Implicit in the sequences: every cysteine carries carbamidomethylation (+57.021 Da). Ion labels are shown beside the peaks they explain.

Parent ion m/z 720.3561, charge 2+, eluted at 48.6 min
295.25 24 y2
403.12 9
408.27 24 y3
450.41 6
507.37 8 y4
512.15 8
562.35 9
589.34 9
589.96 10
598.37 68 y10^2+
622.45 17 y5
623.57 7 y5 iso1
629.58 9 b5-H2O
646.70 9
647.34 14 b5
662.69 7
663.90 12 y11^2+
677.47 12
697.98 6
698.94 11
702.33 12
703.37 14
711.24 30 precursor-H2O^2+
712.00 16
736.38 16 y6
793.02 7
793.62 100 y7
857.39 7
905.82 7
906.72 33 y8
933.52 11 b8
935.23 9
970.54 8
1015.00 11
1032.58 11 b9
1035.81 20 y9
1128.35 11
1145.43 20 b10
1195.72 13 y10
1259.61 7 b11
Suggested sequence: LMCELGNDVINR(+6)
Assignment confidence: 99%
Modified residues: a heavy SILAC label on R12
Molecular formula: C52[13C]6H100N18O20S2
Intensity explained: 69%
Source protein: Arf-GAP with coiled-coil, ANK repeat and PH domain-containing protein 2 (Acap2, Q6ZQK5)
Residues: 466-477
Observed mass: 1438.698 Da
Residues whose order the peaks leave open: none

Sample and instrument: Derived from Mus musculus. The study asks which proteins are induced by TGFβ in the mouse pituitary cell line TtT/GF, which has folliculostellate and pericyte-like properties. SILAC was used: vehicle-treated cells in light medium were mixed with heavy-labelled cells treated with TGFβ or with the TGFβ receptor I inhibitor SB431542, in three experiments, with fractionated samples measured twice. Protein digestion was performed with trypsin. Recorded on LTQ Orbitrap. Fragment tolerance: 0.5 m/z.